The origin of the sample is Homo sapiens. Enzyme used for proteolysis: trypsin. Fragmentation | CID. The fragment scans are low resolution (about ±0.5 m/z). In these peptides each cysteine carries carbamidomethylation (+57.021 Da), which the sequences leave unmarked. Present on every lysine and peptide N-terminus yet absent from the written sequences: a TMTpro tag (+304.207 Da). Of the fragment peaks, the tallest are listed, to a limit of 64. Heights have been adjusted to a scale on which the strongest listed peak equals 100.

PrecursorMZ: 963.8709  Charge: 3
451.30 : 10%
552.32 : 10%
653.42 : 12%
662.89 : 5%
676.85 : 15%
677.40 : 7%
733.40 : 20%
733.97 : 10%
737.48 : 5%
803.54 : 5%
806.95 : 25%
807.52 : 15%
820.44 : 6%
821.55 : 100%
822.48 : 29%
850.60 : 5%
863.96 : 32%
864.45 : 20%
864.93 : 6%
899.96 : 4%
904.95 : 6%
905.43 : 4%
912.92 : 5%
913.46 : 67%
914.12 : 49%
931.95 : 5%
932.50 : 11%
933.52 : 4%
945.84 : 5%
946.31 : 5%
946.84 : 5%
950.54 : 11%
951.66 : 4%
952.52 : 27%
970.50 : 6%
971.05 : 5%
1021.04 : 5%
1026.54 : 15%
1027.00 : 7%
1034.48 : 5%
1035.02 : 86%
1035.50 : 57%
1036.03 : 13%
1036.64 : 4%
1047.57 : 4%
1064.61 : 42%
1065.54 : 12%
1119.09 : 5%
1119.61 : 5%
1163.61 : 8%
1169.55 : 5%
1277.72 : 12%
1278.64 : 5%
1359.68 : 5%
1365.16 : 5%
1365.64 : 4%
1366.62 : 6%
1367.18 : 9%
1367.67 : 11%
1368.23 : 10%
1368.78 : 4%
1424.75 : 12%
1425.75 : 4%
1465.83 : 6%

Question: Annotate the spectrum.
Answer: 451.30 (y1), 552.32 (y2), 653.42 (y3), 821.55 (y5), 950.54 (y6), 1064.61 (y7), 1163.61 (y8), 1277.72 (y9), 1424.75 (y10), 737.48 (b1), 850.60 (b2), 676.85 (b6++), 1465.83 (b7), 733.40 (b7++), 806.95 (b8++), 863.96 (b9++), 913.46 (b10++), 970.50 (b11++), 1035.02 (b12++), 1119.09 (b14++), 1169.55 (b15++), 803.54 (y5-H2O), 932.50 (y6-H2O), 1047.57 (y7-NH3), 1026.54 (b12-NH3++ or b12-H2O++), 822.48 (y5 M+1), 951.66 (y6 M+1), 1065.54 (y7 M+1), 1278.64 (y9 M+1), 1425.75 (y10 M+1)

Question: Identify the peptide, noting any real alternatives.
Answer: KINNNCIFNVNEPATTK
Conf.: secure

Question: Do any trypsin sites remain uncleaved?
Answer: Yes, 1: after K1.

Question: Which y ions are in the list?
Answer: y1, y2, y3, y5, y6, y7, y8, y9 and y10.